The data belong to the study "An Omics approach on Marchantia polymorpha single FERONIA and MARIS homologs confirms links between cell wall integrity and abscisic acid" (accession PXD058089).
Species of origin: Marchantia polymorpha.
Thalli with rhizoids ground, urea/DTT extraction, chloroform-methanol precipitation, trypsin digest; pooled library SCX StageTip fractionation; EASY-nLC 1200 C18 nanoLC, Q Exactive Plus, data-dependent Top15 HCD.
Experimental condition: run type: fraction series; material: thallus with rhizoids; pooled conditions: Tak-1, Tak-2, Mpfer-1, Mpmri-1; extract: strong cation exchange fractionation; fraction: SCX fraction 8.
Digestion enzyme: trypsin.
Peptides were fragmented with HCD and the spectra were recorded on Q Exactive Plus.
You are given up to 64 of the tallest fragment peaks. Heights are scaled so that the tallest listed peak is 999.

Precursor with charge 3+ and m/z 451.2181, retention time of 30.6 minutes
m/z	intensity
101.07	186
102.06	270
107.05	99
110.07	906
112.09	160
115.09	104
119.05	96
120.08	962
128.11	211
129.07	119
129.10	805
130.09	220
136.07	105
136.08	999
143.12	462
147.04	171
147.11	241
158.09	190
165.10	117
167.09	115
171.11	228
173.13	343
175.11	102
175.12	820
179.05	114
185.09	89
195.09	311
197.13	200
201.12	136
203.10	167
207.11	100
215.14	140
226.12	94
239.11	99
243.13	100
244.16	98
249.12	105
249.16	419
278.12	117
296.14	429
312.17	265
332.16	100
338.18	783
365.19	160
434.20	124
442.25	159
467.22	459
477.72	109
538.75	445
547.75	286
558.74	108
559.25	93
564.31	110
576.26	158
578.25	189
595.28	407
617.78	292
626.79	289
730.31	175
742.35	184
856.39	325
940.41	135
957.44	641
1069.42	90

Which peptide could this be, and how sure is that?
1) VTGHTNFQEYR | 99%

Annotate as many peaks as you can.
101.07 -> imm Q, 102.06 -> imm E, 110.07 -> imm H, 112.09 -> imm R-NH3, 120.08 -> imm F, 136.08 -> imm Y, 158.09 -> y1-NH3+, 167.09 -> int(GH-CO), 173.13 -> a2+, 175.12 -> y1+, 195.09 -> int(GH), 201.12 -> b2+, 239.11 -> int(HT), 278.12 -> int(TGH-H2O), 296.14 -> int(TGH), 338.18 -> y2+, 467.22 -> y3+, 538.75 -> y8-H2O++, 547.75 -> y8++, 576.26 -> y9++, 578.25 -> y4-NH3+, 595.28 -> y4+, 617.78 -> y10-H2O++, 626.79 -> y10++, 742.35 -> y5+, 856.39 -> y6+, 940.41 -> y7-NH3+, 957.44 -> y7+

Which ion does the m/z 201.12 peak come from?
At m/z 201.12 the ion is b2+, which denotes the first 2 residues (VT), charge 1+.

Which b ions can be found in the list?
b2.

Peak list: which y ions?
y1, y2, y3, y4, y5, y6, y7, y8, y9 and y10.